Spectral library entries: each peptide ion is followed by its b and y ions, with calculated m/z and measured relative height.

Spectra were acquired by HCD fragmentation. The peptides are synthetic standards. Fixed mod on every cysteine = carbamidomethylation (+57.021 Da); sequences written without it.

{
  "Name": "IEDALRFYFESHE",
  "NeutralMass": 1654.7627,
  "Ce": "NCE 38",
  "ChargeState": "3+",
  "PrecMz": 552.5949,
  "mz_array": [148.060,243.134,285.119,358.161,372.151,423.229,501.194,614.293,648.262,649.812,707.325,771.847,811.326,958.394],
  "intensity_array": [0.12,0.25,1.00,0.06,0.54,0.06,0.13,0.05,0.13,0.22,0.41,0.29,0.06,0.07],
  "label": ["y1","b2","y2","b3","y3","b7++","y4","y9++","y5","y10++","y11++","y12++","y6","y7"]
}

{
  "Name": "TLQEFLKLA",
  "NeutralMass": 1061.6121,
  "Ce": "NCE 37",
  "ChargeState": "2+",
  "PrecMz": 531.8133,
  "mz_array": [203.139,215.139,296.197,331.234,343.198,444.318,472.240,591.386,619.309,720.429,732.393,848.488],
  "intensity_array": [0.48,0.73,0.10,1.00,0.15,0.33,0.21,0.47,0.08,0.20,0.06,0.24],
  "label": ["y2","b2","y5++","y3","b3","y4","b4","y5","b5","y6","b6","y7"]
}

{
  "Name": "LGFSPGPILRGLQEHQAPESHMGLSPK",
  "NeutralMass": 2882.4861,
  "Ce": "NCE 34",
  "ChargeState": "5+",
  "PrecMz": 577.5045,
  "mz_array": [147.113,171.113,244.166,251.155,318.181,331.198,385.205,405.213,428.721,473.566,501.303,541.769,559.287,632.344,641.316,705.697,705.704,709.846,769.403,775.743,794.750,795.071,827.101,856.111,856.435,1082.530,1153.567],
  "intensity_array": [0.41,0.72,1.00,0.14,0.26,0.33,0.25,0.17,0.42,0.11,0.59,0.50,0.09,0.67,0.19,0.08,0.08,0.18,0.17,0.50,0.82,0.99,0.74,0.30,0.74,0.67,0.29],
  "label": ["y1","b2","y2","y5++","b3","y3","y7++","b4","y8++","y13+++","y5","y10++","b6","y6","y12++","y19+++","b20+++","y13++","y7","y21+++","y22+++","b22+++","y23+++","y24+++","y8","y10","y11"]
}

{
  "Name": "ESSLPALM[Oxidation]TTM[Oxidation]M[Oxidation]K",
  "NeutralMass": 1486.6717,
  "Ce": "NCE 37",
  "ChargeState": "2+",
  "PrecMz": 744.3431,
  "mz_array": [147.113,217.082,294.148,304.114,441.184,452.203,536.248,542.231,643.279,790.314,903.398,974.436,1071.488],
  "intensity_array": [0.12,0.38,0.39,1.00,0.32,0.05,0.65,0.31,0.55,0.28,0.26,0.21,0.66],
  "label": ["y1","b2","y2","b3","y3","y7++","y9++","y4","y5","y6","y7","y8","y9"]
}

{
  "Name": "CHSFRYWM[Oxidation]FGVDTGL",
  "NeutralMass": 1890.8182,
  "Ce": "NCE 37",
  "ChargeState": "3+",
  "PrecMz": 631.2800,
  "mz_array": [132.102,189.123,290.171,298.097,385.129,426.185,519.224,592.742,666.276,688.298,694.787,744.321,851.362,1037.441,1184.476],
  "intensity_array": [1.00,0.76,0.05,0.89,0.12,0.05,0.20,0.76,0.06,0.13,0.34,0.04,0.13,0.20,0.07],
  "label": ["y1","y2","y3","b2","b3","b6++","b7++","b8++","b9++","b5","b10++","b11++","b6","b7","b8"]
}

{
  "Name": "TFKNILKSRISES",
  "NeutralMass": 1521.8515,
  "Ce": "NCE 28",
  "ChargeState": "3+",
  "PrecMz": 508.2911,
  "mz_array": [106.050,235.092,249.123,302.676,322.124,359.218,377.218,403.722,423.266,460.264,491.261,516.806,544.832,573.828,591.310,601.374,604.345,637.875,644.890,678.342,709.412,711.409,717.429,806.437,919.521,1032.605,1146.648],
  "intensity_array": [0.21,0.02,0.14,0.01,0.01,0.02,0.02,0.09,0.01,0.05,0.05,0.02,0.04,0.17,0.03,0.03,0.19,1.00,0.04,0.27,0.20,0.27,0.06,0.23,0.04,0.01,0.01],
  "label": ["y1","y2","b2","b5++","y3","b6++","b3","y7++","b7++","y8++","b4","y9++","b9++","y10++","y5","b10++","b5","y11++","b11++","y6","b12++","y12++","b6","y7","y8","y9","y10"]
}